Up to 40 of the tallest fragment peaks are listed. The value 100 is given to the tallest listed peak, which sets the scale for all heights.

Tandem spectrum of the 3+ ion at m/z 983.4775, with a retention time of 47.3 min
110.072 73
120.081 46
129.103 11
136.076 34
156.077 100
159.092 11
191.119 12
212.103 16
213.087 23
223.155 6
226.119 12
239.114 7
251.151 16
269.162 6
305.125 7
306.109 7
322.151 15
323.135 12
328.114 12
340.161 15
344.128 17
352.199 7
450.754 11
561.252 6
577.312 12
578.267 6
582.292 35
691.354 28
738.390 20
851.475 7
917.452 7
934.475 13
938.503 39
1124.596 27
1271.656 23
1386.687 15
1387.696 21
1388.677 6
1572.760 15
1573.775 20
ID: NPQTHLKDPDMVWDFWSLRPESLH (99%)
Modified residues: none | Chemical formula: C134H194N36O38S | Precursor error: +1.1 ppm | Explained intensity: 88% | Bond coverage: 15 of 23 | Neutral mass: 2947.411 Da
Annotation: 110.072 (H immonium) | 120.081 (F immonium) | 156.077 (y1) | 159.092 (W immonium) | 212.103 (b2) | 213.087 (internal DP) | 226.119 (internal PQ) | 239.114 (internal TH) | 251.151 (y2-H2O) | 269.162 (y2) | 322.151 (b3-H2O) | 323.135 (b3-NH3) | 328.114 (internal DPD) | 340.161 (b3) | 344.128 (internal PDM) | 352.199 (internal THL) | 577.312 (internal PQTHL) | 578.267 (b5) | 582.292 (y5) | 691.354 (b6) | 738.390 (y6) | 851.475 (y7) | 917.452 (b8-NH3) | 934.475 (b8) | 938.503 (y8) | 1124.596 (y9) | 1271.656 (y10) | 1386.687 (y11) | 1387.696 (y11 iso1) | 1388.677 (b23-NH3^2+) | 1572.760 (y12) | 1573.775 (y12 iso1)

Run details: Biological source: Homo sapiens. Precursor fragmentation: HCD.